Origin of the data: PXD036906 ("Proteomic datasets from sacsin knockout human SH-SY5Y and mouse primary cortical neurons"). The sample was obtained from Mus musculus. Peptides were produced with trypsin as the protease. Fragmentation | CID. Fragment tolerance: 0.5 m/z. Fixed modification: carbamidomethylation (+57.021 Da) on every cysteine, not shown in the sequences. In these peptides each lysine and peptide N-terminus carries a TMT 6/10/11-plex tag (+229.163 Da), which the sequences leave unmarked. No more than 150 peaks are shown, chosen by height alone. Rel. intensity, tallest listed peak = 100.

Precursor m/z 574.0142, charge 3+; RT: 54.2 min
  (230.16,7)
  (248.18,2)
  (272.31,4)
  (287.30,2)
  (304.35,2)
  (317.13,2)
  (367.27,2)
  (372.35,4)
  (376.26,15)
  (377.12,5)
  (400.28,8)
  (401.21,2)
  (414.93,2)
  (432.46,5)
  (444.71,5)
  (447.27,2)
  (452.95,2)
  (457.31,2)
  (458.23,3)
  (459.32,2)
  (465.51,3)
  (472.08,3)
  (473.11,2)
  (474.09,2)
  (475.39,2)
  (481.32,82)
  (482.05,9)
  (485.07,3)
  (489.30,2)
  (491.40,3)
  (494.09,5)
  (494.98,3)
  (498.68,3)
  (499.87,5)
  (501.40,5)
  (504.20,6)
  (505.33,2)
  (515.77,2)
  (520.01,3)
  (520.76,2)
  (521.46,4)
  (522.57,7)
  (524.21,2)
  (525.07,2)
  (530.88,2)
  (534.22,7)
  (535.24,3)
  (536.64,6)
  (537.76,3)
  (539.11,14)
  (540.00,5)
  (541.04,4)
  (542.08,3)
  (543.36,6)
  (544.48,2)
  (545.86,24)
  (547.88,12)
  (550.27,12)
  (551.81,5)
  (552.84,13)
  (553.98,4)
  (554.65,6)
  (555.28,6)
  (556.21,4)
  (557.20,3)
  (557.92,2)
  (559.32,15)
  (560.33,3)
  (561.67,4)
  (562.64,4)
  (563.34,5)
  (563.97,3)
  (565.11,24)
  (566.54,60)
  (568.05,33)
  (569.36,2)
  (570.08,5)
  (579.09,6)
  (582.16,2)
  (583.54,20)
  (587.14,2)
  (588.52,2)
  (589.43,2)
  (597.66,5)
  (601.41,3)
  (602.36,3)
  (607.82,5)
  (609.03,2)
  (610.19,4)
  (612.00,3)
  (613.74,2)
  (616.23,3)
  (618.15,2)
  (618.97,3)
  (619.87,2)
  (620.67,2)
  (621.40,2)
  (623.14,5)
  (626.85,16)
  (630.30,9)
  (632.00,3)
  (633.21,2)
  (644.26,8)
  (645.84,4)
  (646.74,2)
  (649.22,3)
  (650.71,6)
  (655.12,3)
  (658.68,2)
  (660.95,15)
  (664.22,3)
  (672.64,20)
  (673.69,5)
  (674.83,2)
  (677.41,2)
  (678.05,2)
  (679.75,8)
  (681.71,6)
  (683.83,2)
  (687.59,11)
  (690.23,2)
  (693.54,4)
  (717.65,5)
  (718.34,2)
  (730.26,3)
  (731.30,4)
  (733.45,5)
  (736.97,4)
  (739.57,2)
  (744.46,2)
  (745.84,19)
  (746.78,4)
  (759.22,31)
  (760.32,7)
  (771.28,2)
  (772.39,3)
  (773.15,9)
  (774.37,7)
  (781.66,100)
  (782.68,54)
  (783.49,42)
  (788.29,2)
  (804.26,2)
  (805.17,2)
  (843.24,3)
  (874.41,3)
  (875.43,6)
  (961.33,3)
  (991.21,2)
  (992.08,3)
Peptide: GITEEPMKK
ID confidence: 99%
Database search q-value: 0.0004; Protein: Apoptotic chromatin condensation inducer in the nucleus (Acin1, Q9JIX8); Residues: 541-549; Taxon: Mus musculus; Measured neutral mass: 1719.021 Da; Residues the ladder does not order: G1-I2, T3-E4, P6-M7
Fragment ions:
mz,ion
376.26,y1+
733.45,y2+
481.32,y4++
545.86,y5++
660.95,y7++
400.28,b2+
630.30,b4+
759.22,b5+
672.64,b8++
568.05,prec-H2O+++
377.12,y1+ isotope
401.21,b2+ isotope
760.32,b5+ isotope